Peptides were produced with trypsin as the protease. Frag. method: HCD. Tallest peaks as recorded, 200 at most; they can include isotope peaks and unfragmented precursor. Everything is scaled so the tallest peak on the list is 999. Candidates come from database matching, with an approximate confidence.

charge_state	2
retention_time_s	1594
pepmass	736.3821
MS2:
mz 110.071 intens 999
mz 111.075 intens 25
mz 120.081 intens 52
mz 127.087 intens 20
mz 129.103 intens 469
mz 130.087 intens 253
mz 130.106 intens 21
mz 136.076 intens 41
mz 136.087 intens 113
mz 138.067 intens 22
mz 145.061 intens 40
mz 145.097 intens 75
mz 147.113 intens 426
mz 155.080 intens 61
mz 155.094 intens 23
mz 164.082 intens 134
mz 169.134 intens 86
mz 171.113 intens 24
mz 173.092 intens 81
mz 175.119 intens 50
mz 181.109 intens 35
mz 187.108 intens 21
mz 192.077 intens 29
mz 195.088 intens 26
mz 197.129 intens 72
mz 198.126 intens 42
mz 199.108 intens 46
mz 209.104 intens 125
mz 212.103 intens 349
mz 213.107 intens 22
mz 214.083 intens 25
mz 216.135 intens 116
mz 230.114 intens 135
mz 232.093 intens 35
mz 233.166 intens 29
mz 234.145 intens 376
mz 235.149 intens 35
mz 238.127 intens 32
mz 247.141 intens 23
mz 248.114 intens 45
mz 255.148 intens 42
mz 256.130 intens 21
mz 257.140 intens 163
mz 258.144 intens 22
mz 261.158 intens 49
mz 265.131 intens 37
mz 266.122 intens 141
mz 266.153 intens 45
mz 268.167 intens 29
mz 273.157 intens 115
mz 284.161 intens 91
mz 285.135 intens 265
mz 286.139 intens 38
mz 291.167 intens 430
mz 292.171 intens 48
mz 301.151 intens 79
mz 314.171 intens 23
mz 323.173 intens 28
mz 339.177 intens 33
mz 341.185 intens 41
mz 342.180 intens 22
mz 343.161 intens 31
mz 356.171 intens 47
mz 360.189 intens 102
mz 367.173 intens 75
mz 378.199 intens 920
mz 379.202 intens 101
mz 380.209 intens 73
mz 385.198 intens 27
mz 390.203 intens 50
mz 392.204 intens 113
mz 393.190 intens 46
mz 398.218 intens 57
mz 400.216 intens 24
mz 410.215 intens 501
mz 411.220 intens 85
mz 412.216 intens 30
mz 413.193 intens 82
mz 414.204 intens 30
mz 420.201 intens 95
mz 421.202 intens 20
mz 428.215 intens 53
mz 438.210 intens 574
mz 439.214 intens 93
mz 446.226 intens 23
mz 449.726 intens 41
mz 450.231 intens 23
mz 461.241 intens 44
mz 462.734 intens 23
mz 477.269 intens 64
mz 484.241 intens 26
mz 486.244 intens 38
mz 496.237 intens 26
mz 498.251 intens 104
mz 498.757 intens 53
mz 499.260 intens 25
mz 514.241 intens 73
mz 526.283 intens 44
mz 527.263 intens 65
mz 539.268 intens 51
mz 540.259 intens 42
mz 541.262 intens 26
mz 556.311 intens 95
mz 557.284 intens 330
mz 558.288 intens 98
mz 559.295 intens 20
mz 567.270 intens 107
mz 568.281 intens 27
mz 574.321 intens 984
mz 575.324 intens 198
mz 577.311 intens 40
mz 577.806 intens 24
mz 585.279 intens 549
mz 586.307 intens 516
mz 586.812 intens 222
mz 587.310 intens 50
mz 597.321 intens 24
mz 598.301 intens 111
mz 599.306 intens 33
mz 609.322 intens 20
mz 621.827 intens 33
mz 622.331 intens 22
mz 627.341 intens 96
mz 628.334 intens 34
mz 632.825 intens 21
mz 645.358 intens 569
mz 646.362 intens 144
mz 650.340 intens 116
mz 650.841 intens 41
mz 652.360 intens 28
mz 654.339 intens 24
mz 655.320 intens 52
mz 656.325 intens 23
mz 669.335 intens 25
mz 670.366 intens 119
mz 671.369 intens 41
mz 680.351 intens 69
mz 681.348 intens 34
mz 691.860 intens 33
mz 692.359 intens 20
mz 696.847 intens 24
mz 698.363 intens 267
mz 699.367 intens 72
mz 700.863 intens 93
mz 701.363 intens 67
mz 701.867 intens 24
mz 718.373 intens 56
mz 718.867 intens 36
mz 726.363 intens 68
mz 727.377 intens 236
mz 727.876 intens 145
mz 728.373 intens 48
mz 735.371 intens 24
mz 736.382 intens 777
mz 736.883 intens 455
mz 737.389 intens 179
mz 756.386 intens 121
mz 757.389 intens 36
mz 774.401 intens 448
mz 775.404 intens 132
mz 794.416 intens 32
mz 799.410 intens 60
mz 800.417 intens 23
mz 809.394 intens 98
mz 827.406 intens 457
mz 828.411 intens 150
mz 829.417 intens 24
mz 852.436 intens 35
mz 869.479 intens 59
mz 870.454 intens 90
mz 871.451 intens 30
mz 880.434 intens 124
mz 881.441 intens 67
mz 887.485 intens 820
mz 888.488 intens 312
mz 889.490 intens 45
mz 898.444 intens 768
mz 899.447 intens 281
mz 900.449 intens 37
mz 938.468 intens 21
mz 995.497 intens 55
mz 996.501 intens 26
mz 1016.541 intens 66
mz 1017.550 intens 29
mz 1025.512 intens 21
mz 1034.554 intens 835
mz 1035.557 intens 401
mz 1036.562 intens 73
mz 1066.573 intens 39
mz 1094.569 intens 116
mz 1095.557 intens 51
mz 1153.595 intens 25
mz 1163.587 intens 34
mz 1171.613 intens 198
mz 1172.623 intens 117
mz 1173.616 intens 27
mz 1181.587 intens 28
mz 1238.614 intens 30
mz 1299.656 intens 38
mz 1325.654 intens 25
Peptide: ATGAHFLEAPVSGSK
Confidence: 99%
PTMs: none
Molecular formula: C65H102N18O21
Monoisotopic mass: 1470.7467 Da
Precursor error: +2.0 ppm
Explained intensity: 89%
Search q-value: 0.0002
Measured neutral mass: 1470.750 Da
Order not shown by the fragments: none
Annotated peaks:
147.113 y(1)
234.145 y(2)
291.167 y(3)
378.199 y(4)
477.269 y(5)
574.321 y(6)
645.358 y(7)
774.401 y(8)
887.485 y(9)
1034.554 y(10)
1171.613 y(11)
586.307 y(11)++
621.827 y(12)++
650.340 y(13)++
700.863 y(14)++
173.092 b(2)
230.114 b(3)
301.151 b(4)
438.210 b(5)
585.279 b(6)
698.363 b(7)
827.406 b(8)
414.204 b(8)++
898.444 b(9)
449.726 b(9)++
995.497 b(10)
498.251 b(10)++
1094.569 b(11)
1181.587 b(12)
1238.614 b(13)
1325.654 b(14)
129.103 y(1)-H2O
130.087 y(1)-NH3
216.135 y(2)-H2O
273.157 y(3)-H2O
360.189 y(4)-H2O
556.311 y(6)-H2O
628.334 y(7)-NH3
756.386 y(8)-H2O
869.479 y(9)-H2O
870.454 y(9)-NH3
1016.541 y(10)-H2O
1153.595 y(11)-H2O
691.860 y(14)-H2O++
155.080 b(2)-H2O
212.103 b(3)-H2O
420.201 b(5)-H2O
567.270 b(6)-H2O
680.351 b(7)-H2O
809.394 b(8)-H2O
880.434 b(9)-H2O
1163.587 b(12)-H2O
145.097 a(2)
410.215 a(5)
557.284 a(6)
670.366 a(7)
799.410 a(8)
1066.573 a(11)
727.377 parent-H2O++
736.382 parent++
145.061 int. SG
169.134 int. PV-CO
181.109 int. AH-CO
187.108 int. VS
197.129 int. PV
209.104 int. AH
214.083 int. SGS-H2O
232.093 int. SGS
233.166 int. FL-CO
257.140 int. HF-CO
261.158 int. FL
266.153 int. PVS-H2O
268.167 int. APV
284.161 int. PVS
285.135 int. HF
314.171 int. LEA
341.185 int. PVSG
356.171 int. AHF
367.173 int. TGAH
390.203 int. FLE
398.218 int. HFL
413.193 int. GAHF
428.215 int. PVSGS
461.241 int. FLEA
527.263 int. HFLE
110.071 immonium H
120.081 immonium F
111.075 immonium H 13C
130.106 y(1)-H2O 13C
213.107 b(3)-H2O 13C
235.149 y(2) 13C
258.144 int. HF-CO 13C
286.139 int. HF 13C
292.171 y(3) 13C
379.202 y(4) 13C
411.220 a(5) 13C
421.202 b(5)-H2O 13C
439.214 b(5) 13C
450.231 b(9)++ 13C
498.757 b(10)++ 13C
499.260 b(10)++ 13C2
558.288 a(6) 13C
559.295 a(6) 13C2
575.324 y(6) 13C
586.812 y(11)++ 13C
587.310 y(11)++ 13C2
622.331 y(12)++ 13C
646.362 y(7) 13C
650.841 y(13)++ 13C
671.369 a(7) 13C
692.359 y(14)-H2O++ 13C
699.367 b(7) 13C
701.363 y(14)++ 13C
701.867 y(14)++ 13C2
727.876 parent-H2O++ 13C
728.373 parent-H2O++ 13C2
736.883 parent++ 13C
737.389 parent++ 13C2
757.389 y(8)-H2O 13C
775.404 y(8) 13C
800.417 a(8) 13C
828.411 b(8) 13C
829.417 b(8) 13C2
871.451 y(9)-NH3 13C
881.441 b(9)-H2O 13C
888.488 y(9) 13C
889.490 y(9) 13C2
899.447 b(9) 13C
900.449 b(9) 13C2
996.501 b(10) 13C
1017.550 y(10)-H2O 13C
1035.557 y(10) 13C
1036.562 y(10) 13C2
1172.623 y(11) 13C